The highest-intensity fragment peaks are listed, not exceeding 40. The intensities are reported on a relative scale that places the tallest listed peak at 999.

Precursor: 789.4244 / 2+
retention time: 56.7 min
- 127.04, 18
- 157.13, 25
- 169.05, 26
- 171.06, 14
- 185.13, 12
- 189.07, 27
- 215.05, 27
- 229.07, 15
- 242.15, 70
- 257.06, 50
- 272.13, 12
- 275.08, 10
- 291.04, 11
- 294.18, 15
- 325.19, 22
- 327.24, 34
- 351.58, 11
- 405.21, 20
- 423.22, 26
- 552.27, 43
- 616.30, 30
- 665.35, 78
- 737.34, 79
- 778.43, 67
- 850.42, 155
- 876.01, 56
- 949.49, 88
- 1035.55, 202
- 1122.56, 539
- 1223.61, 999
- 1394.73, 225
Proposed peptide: ALGLTSEQILEEFK, secure
PTMs: none
Molecular formula: C71H116N16O24
Calculated monoisotopic mass: 1576.8348 Da
Share of listed intensity explained: 70%
Backbone bonds with an ion: 10 of 13
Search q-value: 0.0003
Protein match: DNA-directed RNA polymerase subunit beta (rpoB, A0AAI8ZK95)
Taxon: Clavibacter nebraskensis
Observed mass: 1576.834 Da
Annotation:
294.18 y2
423.22 y3
552.27 y4
665.35 y5
778.43 y6
1035.55 y8
1122.56 y9
1223.61 y10
185.13 b2
242.15 b3
405.21 y3-H2O
157.13 a2

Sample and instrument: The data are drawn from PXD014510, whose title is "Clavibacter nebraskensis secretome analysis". Species of origin: Clavibacter nebraskensis NCPPB 2581. The sample: material: bacterial secretome; strain: DOAB232 (weakly aggressive); medium: tomato xylem sap (non-host). Protease used: trypsin. MS/MS acquired on Q Exactive.